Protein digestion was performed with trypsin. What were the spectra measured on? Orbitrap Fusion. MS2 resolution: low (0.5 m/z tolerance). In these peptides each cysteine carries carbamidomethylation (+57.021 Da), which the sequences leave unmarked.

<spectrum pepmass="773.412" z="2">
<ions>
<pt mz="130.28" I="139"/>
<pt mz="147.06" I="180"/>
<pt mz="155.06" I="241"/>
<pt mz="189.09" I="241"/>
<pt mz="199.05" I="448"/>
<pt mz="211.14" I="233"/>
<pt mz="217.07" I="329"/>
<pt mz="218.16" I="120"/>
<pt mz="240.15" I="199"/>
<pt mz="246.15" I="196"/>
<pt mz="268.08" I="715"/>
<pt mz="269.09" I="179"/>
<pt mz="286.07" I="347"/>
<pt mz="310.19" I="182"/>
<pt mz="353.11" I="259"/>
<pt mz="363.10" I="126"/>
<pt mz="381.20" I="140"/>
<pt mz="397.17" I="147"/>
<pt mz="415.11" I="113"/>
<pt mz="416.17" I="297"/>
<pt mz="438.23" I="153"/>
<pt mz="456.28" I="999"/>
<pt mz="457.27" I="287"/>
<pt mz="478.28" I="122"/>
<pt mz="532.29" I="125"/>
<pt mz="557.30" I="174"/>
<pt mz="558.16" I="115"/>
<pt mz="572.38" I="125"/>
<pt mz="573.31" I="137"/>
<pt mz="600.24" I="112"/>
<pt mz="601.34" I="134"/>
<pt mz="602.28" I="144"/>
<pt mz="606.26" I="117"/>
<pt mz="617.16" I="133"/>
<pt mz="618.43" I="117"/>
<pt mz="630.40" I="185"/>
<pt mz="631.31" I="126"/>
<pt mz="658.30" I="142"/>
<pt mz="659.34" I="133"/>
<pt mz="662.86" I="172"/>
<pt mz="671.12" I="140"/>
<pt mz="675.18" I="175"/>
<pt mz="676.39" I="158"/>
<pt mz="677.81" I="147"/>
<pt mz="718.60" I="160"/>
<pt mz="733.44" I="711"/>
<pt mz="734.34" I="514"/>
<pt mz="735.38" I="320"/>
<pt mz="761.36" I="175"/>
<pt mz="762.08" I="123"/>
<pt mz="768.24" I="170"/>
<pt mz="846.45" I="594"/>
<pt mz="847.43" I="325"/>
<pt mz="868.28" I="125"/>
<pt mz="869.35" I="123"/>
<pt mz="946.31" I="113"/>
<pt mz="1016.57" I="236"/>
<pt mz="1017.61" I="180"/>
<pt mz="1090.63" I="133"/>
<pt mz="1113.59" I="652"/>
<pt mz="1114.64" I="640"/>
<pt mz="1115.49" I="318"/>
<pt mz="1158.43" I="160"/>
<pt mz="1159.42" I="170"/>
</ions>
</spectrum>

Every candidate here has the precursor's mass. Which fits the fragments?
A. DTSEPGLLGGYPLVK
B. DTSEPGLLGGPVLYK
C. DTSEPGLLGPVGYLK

A

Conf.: confident, 99%
Interpreted peaks:
ion	m/z
y1	147.06
y2	246.15
y4	456.28
y6	676.39
y7	733.44
y8	846.45
y10	1016.57
y11	1113.59
y11^2+	557.30
b2	217.07
y4-H2O	438.23
y5-H2O	601.34
y5-NH3	602.28
y6-H2O	658.30
b2-H2O	199.05
b3-H2O	286.07
b4-H2O	415.11
a2	189.09
y4 13C	457.27
y8 13C	847.43
y10 13C	1017.61